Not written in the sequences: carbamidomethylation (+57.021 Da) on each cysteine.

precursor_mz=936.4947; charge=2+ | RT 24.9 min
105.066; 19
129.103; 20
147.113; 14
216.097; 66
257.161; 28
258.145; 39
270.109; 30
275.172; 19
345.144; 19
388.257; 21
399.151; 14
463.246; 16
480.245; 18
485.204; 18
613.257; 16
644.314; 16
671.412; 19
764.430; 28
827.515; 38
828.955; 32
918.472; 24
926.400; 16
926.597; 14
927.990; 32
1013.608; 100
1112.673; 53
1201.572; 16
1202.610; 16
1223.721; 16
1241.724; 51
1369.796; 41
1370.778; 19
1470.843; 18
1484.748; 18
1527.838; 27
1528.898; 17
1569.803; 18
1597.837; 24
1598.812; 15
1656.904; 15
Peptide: SQEGTQEVSVRPSVIQK (0.99)
Modified residues: none | Formula: C78H134N24O29 | Monoisotopic mass: 1870.9749 Da | Precursor error: -0.0 ppm | Intensity explained: 77% | Backbone bonds with an ion: 13 of 16 | Neutral mass: 1870.975 Da | Residues the ladder does not order: S1-Q2, P12-V14
Annotated peaks:
- y9, 1013.608
- b2, 216.097
- y10, 1112.673
- y11, 1241.724
- y12, 1369.796
- y2-NH3, 258.145
- y7, 827.515
- precursor-NH3++, 927.990
- y15++, 828.955
- y2-H2O, 257.161
- y14++, 764.430
- y14, 1527.838
- b15, 1597.837
- y3, 388.257
- y1-H2O, 129.103
- y2, 275.172
- y6, 671.412
- b3, 345.144
- y13, 1470.843
- b5-H2O, 485.204
- b14, 1484.748
- b11, 1201.572
- y11-H2O, 1223.721
- b6-H2O, 613.257
- y15, 1656.904
- y1, 147.113
- y8, 926.597

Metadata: Recorded for this sample: run type: standard. Precursor fragmentation: HCD. The peptides are synthetic standards.